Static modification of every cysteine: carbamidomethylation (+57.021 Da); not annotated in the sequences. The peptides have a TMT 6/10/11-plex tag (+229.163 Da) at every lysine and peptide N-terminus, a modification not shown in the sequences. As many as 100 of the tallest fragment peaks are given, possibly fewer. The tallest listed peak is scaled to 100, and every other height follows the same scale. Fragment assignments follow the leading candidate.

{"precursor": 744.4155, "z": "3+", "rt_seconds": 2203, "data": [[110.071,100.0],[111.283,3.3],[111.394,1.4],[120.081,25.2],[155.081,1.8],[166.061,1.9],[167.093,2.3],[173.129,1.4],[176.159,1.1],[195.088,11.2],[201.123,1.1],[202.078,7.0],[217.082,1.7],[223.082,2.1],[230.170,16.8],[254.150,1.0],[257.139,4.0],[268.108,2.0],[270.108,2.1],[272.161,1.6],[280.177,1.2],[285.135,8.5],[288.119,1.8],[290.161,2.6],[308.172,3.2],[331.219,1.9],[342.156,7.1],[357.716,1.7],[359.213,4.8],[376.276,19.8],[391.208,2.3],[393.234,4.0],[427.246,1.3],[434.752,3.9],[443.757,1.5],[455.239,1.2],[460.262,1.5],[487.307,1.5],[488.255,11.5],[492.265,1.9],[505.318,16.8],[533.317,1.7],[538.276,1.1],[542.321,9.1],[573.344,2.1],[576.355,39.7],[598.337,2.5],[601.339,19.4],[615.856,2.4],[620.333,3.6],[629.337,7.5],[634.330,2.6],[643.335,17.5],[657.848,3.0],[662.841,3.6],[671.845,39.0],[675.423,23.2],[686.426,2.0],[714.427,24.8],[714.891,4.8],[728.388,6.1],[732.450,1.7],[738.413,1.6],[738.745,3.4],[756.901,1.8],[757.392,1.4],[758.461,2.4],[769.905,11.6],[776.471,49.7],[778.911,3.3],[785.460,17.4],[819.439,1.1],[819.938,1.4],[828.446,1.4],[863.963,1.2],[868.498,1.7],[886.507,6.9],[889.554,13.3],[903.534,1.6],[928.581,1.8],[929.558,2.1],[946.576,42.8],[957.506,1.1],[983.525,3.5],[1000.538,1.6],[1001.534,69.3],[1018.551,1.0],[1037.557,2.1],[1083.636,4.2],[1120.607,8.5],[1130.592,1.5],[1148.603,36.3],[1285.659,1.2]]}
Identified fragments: 110.071 imm H, 120.081 imm F, 167.093 internal HG-CO, 173.129 internal TV-CO, 195.088 internal HG, 201.123 internal TV, 217.082 internal TD, 230.170 cleaved tag, 254.150 internal GIT-H2O, 257.139 internal FH-CO, 270.108 internal ATD-H2O, 272.161 internal GIT, 285.135 internal FH, 288.119 internal ATD, 308.172 internal HGI, 331.219 a1, 342.156 internal FHG, 359.213 b1, 376.276 y1, 455.239 internal FHGI, 460.262 a2, 487.307 y2-H2O, 488.255 b2, 505.318 y2, 533.317 y8-H2O++, 542.321 y8++, 573.344 a3, 576.355 y3, 601.339 b3, 615.856 y9++, 634.330 b9-H2O++, 643.335 b9++, 662.841 b10-H2O++, 671.845 b10++, 675.423 y4, 686.426 a4, 714.427 b4, 714.891 y11-H2O++, 728.388 b11++, 738.413 parent-H2O+++, 738.745 parent-NH3+++, 758.461 y5-H2O, 769.905 b12-H2O++, 776.471 y5, 778.911 b12++, 785.460 b5, 819.439 b13-H2O++, 819.938 b13-H2O++ isotope, 828.446 b13++, 863.963 b14++, 868.498 b6-H2O, 886.507 b6, 889.554 y6, 929.558 y7-NH3, 946.576 y7, 983.525 b7-H2O, 1001.534 b7, 1083.636 y8, 1120.607 a8, 1130.592 b8-H2O, 1148.603 b8, 1285.659 b9
Putative peptide: EELLATDFHGITVAEK (confidence 0.99)
Modifications: only the fixed ones
Monoisotopic mass: 2230.2251 Da
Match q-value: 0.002

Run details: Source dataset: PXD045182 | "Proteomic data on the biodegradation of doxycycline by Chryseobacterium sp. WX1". The sample comes from Chryseobacterium sp. P567. The sample: strain: WX1; material: cells; time: 24 h; medium: doxycycline degradation medium. The digesting enzyme was trypsin. Precursors were fragmented using HCD; instrument: Orbitrap Exploris 480.